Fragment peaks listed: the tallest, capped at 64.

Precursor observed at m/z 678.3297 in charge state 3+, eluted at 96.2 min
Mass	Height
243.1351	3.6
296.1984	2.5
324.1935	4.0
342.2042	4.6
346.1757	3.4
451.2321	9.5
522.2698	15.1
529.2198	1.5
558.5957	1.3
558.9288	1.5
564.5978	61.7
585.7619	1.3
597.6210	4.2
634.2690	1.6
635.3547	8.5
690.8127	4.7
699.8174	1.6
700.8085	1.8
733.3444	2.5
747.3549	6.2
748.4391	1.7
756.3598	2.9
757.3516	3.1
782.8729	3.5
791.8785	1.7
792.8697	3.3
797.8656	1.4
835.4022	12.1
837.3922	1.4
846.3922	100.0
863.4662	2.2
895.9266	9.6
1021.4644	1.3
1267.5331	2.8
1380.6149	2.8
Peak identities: 451.23 y3, 522.27 y4, 635.35 y5, 748.44 y6, 863.47 y7, 797.87 y13++, 846.39 y14++, 564.60 y14+++, 895.93 y15++, 597.62 y15+++, 243.14 b2, 342.20 b3, 837.39 y14-H2O++, 324.19 b3-H2O, 1021.46 b9-H2O, 1267.53 b11-H2O, 1380.61 b12-H2O
Best hit: ELVPESQAYMDLLAFER and a sodium ion in place of a proton (+21.982 Da), position not fixed by the fragments [90%]

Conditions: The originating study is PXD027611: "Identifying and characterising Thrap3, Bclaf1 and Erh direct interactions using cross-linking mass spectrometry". The sample comes from Mus musculus. Sample details: strain: mouse embryonic stem cells; material: nuclear extract; treatment: DSSO cross-linking; extract: anti-ARID1A immunoprecipitation, high-pH reversed-phase fractionated. The protease used was trypsin. Mass spectrometer Orbitrap Fusion Lumos, fragmentation CID.